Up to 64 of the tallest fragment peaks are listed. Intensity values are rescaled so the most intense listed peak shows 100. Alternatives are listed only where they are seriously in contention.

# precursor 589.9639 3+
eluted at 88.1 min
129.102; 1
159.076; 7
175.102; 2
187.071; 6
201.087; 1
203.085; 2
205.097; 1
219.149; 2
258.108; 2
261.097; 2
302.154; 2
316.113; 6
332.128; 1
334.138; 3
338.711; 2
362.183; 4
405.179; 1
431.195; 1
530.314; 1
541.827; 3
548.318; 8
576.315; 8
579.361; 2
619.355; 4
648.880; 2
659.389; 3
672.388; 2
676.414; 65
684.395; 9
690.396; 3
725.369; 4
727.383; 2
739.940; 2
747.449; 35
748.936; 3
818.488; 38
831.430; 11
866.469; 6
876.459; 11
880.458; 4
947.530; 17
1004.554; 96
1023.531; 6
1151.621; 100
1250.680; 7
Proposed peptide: DAEMAVFGEAAPYLRK 99%
Modifications: none
Monoisotopic mass: 1766.8662 Da
Explained intensity: 82%
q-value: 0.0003
Specificity: one end was not made by the enzyme
Order not shown by the fragments: D1-A2, M4-A5, Y13-K16
Identified fragments: 129.10 [y1-H2O], 159.08 [a2], 187.07 [b2], 201.09 [int. AE], 203.09 [int. MA], 205.10 [int. FG], 258.11 [int. GEA], 302.15 [int. MAV], 316.11 [b3], 332.13 [int. AEM], 334.14 [int. FGE], 338.71 [y5(2+)], 405.18 [int. FGEA], 431.20 [int. EMAV], 576.32 [y10(2+)], 579.36 [y4], 659.39 [y5-NH3], 676.41 [y5], 747.45 [y6], 818.49 [y7], 947.53 [y8], 1004.55 [y9], 1151.62 [y10], 1250.68 [y11]

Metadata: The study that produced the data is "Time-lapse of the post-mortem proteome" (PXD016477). Sampled organism(s): Mus musculus. This study follows the proteome of the mouse mandible (dentary) through post-mortem time to see which cellular pathways persist or change after death. Dentaries from adult male mice kept at 21 °C after death were collected at 1, 3, 6, 24, 96, 168 and 720 h post-mortem, with three or four dentaries per time point, and compared by label-free spectral counting. The digesting enzyme was trypsin. The peptides were measured on Q Exactive.